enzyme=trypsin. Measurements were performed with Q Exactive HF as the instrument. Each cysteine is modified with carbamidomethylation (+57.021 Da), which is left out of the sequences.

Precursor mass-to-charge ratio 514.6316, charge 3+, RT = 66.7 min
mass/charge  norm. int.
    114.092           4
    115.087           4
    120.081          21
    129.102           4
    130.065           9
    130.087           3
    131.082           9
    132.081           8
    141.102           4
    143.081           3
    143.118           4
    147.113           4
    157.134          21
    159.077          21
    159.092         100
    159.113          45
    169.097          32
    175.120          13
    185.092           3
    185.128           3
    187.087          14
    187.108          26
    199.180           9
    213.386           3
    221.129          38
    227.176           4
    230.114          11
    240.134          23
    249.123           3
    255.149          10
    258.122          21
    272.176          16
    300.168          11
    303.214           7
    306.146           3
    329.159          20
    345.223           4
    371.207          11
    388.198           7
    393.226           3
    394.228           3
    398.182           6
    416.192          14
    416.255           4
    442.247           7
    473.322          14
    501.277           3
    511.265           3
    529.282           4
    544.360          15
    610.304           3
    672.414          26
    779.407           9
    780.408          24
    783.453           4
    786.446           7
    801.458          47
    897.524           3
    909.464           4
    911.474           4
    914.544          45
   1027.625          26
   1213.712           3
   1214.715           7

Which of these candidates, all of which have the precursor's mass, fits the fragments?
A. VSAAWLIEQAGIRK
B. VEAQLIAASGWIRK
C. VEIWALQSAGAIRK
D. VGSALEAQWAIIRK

A, i.e. VSAAWLIEQAGIRK.

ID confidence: 99%
Assignments:
147.113,y1 +K
303.214,y2 +R
473.322,y4 +GI
544.360,y5 +A
672.414,y6 +Q
801.458,y7 +E
914.544,y8 +I
1027.625,y9 +L
1213.712,y10 +W
187.108,b2 +VS
129.102,y1-18
130.087,y1-17
783.453,y7-18
897.524,y8-17
169.097,b2-18
240.134,b3-18
159.113,a2
115.087,internal-AA-28
131.082,internal-SA-28
143.081,internal-AA
159.077,internal-SA
199.180,internal-LI-28
227.176,internal-LI
230.114,internal-SAA
258.122,internal-AW
272.176,internal-WL-28
300.168,internal-WL
329.159,internal-AAW
371.207,internal-AWL
416.192,internal-SAAW
442.247,internal-AAWL
159.092,immonium W